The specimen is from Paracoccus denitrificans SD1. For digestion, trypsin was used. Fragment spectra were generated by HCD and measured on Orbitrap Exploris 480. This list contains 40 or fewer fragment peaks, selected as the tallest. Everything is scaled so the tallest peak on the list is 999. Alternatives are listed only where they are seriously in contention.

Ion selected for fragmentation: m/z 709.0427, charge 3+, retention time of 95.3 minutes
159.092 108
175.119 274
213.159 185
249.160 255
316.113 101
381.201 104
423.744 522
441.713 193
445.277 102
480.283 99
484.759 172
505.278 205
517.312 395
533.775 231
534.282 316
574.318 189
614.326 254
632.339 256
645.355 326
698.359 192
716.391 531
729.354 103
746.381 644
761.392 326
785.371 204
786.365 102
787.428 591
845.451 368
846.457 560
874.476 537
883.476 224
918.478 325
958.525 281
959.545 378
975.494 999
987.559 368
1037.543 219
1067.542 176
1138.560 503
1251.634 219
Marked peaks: 381.20 = b6++ | 445.28 = y4+ | 574.32 = y5+ | 614.33 = b5+ | 645.36 = y6+ | 716.39 = y7+ | 761.39 = b6+ | 787.43 = y8+ | 874.48 = b7+ | 918.48 = y9+ | 975.49 = y10+ | 987.56 = b8+ | 1138.56 = y11+ | 1251.63 = y12+
Best candidate: RKVDDFILYGMAAAEQAVK
Estimated confidence: 0.99
Could also be: n/a
PTMs: none
Molecular formula: C95H153N25O28S
Calculated monoisotopic mass: 2124.1038 Da
Precursor mass error: +1.2 ppm
Intensity explained: 44%
Species: Paracoccus denitrificans